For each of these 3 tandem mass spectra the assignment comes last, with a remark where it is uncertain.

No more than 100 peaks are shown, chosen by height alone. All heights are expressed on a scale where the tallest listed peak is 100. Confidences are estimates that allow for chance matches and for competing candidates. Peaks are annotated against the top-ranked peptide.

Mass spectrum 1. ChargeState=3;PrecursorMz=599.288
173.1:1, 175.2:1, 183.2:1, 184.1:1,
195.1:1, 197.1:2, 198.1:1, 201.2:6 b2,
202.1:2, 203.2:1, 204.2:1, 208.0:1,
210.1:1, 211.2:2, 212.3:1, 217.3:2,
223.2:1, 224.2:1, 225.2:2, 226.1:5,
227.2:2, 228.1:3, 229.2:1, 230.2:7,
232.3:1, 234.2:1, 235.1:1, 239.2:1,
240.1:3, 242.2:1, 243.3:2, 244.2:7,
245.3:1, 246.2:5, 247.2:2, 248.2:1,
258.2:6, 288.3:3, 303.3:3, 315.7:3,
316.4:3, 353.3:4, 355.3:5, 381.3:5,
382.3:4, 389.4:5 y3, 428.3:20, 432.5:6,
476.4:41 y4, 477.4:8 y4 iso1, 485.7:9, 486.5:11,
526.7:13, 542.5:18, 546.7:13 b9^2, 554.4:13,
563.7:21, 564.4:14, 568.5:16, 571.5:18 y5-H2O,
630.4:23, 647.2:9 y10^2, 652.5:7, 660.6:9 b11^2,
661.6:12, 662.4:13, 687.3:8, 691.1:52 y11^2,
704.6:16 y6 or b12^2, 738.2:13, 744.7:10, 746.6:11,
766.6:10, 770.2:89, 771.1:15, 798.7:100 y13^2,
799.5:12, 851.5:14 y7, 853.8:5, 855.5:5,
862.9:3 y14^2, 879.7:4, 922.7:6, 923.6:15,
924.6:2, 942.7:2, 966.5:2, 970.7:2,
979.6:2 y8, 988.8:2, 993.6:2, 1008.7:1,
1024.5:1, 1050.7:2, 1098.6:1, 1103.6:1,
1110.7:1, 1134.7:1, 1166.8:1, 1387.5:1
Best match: AESQSQE[Carbamidomethyl]KM[Oxidation]DISTLR (60%) or AESQSQEK[Carbamidomethyl]M[Oxidation]DISTLR (5%) or AE[Carbamidomethyl]SQSQEKM[Oxidation]DISTLR (5%)
These differ only in where the modification sits.
Observed mass: 1794.842 Da

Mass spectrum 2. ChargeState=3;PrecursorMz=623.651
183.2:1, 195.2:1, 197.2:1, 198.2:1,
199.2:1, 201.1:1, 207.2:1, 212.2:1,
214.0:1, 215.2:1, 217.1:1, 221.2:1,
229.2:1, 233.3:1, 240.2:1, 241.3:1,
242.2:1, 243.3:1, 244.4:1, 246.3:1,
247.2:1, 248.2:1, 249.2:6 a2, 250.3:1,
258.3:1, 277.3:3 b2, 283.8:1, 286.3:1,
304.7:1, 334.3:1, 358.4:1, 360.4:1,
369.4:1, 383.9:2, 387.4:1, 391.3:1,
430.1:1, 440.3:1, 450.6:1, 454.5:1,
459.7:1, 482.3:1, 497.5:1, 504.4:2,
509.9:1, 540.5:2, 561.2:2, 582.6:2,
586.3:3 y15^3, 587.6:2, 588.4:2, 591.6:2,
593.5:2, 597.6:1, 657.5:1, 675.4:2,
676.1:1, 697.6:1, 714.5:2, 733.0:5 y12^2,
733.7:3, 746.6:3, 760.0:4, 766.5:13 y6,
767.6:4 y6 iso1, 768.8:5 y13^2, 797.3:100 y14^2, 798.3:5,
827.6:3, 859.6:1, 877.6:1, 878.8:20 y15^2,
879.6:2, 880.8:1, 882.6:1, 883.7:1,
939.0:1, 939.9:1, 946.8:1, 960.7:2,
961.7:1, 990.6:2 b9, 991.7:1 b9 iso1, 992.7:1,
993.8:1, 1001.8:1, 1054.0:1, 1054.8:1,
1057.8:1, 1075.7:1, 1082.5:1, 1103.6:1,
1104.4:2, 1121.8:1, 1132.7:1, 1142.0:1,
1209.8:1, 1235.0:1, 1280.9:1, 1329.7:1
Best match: IYGADDIELLPEAQH[Carbamidomethyl]K (55%) or IYGADDIELLPE[Carbamidomethyl]AQHK (15%)
These differ only in where the modification sits.
Observed mass: 1867.931 Da

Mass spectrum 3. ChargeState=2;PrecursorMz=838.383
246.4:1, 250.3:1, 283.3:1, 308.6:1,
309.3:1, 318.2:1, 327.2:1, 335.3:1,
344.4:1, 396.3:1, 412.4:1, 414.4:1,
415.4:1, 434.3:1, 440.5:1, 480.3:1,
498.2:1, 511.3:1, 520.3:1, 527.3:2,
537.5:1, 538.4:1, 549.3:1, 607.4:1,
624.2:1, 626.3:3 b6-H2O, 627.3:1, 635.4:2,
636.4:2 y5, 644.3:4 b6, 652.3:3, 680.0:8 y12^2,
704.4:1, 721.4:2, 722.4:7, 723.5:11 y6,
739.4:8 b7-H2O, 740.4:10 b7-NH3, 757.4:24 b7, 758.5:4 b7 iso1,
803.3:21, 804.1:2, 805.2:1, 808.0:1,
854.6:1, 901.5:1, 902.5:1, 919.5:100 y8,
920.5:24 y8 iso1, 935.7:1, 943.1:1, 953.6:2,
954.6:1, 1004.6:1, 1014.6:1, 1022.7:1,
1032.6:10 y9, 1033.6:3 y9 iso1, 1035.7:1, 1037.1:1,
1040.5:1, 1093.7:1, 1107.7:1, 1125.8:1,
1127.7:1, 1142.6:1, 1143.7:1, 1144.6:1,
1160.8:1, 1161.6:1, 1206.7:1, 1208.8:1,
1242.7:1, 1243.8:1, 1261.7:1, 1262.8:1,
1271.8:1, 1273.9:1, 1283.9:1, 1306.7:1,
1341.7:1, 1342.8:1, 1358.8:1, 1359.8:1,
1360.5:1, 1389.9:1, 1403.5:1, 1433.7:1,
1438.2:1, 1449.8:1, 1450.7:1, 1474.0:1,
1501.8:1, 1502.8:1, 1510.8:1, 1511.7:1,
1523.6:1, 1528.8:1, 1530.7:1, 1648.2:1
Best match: N[Deamidated]DSPTQIPVSSDVC[Carbamidomethyl]R (90%)
Observed mass: 1674.751 Da

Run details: The sample was obtained from Homo sapiens. Digestion: trypsin. Instrument: LTQ Orbitrap Velos. Low-resolution MS/MS; allow 0.5 m/z on fragment masses.